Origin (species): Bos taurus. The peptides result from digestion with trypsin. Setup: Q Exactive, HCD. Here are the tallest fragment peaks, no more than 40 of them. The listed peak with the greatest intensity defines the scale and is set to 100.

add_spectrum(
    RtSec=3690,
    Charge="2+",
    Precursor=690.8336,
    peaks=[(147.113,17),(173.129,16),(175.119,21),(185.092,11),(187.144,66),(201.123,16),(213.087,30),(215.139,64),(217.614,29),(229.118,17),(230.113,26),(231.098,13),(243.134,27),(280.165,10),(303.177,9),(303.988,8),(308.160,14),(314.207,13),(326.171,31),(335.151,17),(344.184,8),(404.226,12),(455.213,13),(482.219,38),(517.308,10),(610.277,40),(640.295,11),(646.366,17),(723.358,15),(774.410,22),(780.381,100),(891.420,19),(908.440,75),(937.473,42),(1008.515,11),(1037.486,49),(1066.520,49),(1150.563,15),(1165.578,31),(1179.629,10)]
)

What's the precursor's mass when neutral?
Evaluating 2 × (m/z − 1.00728) gives 1379.653 Da.

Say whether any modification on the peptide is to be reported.
Yes. Reportable: carbamidomethylation on C10.

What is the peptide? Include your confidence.
ETLEQGLQFC[+57.0215]R
Probability correct: 99%

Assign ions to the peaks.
{"175.119": "y1", "187.144": "internal TL-CO", "213.087": "b2-H2O", "215.139": "internal TL", "231.098": "b2", "243.134": "internal LE", "326.171": "b3-H2O", "335.151": "y2", "344.184": "b3", "455.213": "b4-H2O", "482.219": "y3", "610.277": "y4", "640.295": "b6-H2O", "723.358": "y5", "780.381": "y6", "891.420": "y7-NH3", "908.440": "y7", "1037.486": "y8", "1150.563": "y9"}

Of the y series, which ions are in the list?
y1, y2, y3, y4, y5, y6, y7, y8 and y9.

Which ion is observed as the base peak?
m/z 780.381 is labelled y6, which refers to the last 6 residues (GLQFCR), charge 1+.